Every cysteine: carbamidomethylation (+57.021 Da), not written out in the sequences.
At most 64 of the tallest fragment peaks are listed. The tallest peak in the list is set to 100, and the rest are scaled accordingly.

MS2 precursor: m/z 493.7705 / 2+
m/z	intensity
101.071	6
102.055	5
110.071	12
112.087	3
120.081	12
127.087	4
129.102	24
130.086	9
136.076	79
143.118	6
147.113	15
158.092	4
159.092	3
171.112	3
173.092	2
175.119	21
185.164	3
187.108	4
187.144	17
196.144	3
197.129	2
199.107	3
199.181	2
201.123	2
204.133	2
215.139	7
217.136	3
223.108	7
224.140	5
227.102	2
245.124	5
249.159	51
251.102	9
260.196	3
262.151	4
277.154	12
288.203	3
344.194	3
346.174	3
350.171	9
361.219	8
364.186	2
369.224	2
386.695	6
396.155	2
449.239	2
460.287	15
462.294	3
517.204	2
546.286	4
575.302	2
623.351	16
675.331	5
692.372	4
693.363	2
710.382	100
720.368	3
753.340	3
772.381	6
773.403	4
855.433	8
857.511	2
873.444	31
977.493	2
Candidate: IYSYVVSR (99%)
Calculated monoisotopic mass: 985.5233 Da; Cleavages seen: 7 of 7; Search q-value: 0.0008; Protein: FAS-associated factor 2 (FAF2, Q96CS3); Residues: 78-85; Organism: Homo sapiens; Residues whose order the peaks leave open: none
Ions assigned: 710.382 y6, 136.076 Y immonium, 249.159 a2, 873.444 y7, 175.119 y1, 623.351 y5, 460.287 y4, 277.154 b2, 350.171 internal SYV, 251.102 internal YS, 361.219 y3, 855.433 y7-18, 223.108 internal YS-28, 245.124 y2-17, 187.108 internal VS, 262.151 y2, 692.372 y6-18, 158.092 y1-17, 344.194 y3-17, 346.174 b3-18, 112.087 R-17 immonium, 364.186 b3, 449.239 internal SYVV

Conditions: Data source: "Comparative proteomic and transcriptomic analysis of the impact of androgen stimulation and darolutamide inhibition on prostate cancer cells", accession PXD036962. The sample under study is from Homo sapiens. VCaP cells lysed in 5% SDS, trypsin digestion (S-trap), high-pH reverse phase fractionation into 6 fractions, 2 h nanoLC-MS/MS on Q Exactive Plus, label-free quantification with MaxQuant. Conditions of this sample: strain: VCaP; material: prostate cancer cell line. Proteins were proteolysed with trypsin. Which instrument and fragmentation? Q Exactive Plus and HCD.